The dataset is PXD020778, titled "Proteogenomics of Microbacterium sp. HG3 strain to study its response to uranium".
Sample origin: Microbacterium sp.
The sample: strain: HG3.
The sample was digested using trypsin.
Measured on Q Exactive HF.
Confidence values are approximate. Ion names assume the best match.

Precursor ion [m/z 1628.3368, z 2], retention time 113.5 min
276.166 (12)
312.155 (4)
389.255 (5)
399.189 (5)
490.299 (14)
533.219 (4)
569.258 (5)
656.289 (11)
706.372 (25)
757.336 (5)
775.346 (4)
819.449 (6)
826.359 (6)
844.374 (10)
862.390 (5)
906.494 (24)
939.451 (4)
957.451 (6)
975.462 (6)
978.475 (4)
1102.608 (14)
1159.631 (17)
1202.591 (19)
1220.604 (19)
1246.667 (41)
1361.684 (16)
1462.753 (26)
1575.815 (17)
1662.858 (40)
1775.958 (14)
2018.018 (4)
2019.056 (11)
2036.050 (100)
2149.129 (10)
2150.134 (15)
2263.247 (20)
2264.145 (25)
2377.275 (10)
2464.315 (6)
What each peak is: y2 276.166, y3 389.255, y4 490.299, y6 706.372, y7 819.449, y8 906.494, y10 1102.608, y11 1159.631, y12 1246.667, y13 1361.684, y14 1462.753, y15 1575.815, y16 1662.858, y17 1775.958, y19 2036.050, y20 2149.129, b12 1220.604, y19-H2O 2018.018, y19-NH3 2019.056, b3-H2O 312.155, b4-H2O 399.189, b8-H2O 775.346, b9-H2O 862.390, b10-H2O 975.462, b12-H2O 1202.591, y20 M+1 2150.134
Likeliest peptide: ELSSSTSTSINLPYLSLTDSGPVSLSETLTR (50%); ELSSSTSTSINLPYLSLTDSGPVSLSETITR (50%)
Observed mass: 3254.659 Da